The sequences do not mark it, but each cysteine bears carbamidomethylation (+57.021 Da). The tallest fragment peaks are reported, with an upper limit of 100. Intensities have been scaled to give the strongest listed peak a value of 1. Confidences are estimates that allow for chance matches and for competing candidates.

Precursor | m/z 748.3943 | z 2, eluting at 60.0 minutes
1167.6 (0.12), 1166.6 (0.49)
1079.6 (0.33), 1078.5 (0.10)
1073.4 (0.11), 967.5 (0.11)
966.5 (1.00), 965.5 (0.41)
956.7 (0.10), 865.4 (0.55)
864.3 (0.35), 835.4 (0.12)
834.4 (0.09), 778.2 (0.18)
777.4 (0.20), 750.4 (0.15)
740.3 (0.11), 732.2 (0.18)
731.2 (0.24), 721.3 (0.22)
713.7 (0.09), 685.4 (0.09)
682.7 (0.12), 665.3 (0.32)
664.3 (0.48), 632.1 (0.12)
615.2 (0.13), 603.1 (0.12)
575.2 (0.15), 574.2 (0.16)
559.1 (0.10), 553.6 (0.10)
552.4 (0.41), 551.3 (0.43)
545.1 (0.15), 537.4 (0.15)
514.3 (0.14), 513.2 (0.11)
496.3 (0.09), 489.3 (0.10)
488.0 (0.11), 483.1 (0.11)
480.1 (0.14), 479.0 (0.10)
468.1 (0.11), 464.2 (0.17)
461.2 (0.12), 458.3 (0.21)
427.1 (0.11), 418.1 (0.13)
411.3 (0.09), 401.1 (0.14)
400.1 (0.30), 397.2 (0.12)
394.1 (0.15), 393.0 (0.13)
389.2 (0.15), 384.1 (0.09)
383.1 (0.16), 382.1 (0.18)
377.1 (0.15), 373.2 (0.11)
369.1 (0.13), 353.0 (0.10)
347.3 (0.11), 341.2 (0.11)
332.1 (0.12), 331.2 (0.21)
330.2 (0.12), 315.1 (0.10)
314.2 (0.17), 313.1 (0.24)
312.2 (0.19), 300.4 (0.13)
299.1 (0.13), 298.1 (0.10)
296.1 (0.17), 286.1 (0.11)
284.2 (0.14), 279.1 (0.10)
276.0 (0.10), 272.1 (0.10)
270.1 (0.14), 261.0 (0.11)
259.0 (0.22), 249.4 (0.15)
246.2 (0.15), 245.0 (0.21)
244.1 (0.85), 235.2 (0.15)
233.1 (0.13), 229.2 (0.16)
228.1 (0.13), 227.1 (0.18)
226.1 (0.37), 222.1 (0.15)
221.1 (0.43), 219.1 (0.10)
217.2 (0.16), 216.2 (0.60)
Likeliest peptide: NESSLTSLISAFAR (99%)
Elemental formula: C64H106N18O23 | Monoisotopic mass: 1494.7678 Da | Error: +4.2 ppm | Bonds covered: 10 of 13 | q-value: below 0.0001 | From protein: Putative S-adenosyl-L-methionine-dependent methyltransferase YktD (yktD, Q45500) | Location: 4-17 | Organism: Bacillus subtilis | Residues whose order the peaks leave open: N1-E2, A11-F12, A13-R14
Peaks accounted for:
216.2: a2+
226.1: b2-H2O+
244.1: b2+
246.2: y2+
313.1: b3-H2O+
331.2: b3+
400.1: b4-H2O+
418.1: b4+
464.2: y4+
513.2: b5-H2O+
514.3: b5-NH3+
551.3: y5+
615.2: b6-NH3+
664.3: y6+
777.4: y7+
864.3: y8+
965.5: y9+

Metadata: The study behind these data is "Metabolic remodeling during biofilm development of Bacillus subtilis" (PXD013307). Derived from Bacillus subtilis subsp. subtilis NCIB 3610 = ATCC 6051 = DSM 10. Sample conditions: strain: NCIB 3610; material: pellicle biofilm cells; time: 32 h. enzyme=trypsin. How were the ions fragmented? By HCD. MS2 resolution: low (0.5 m/z tolerance).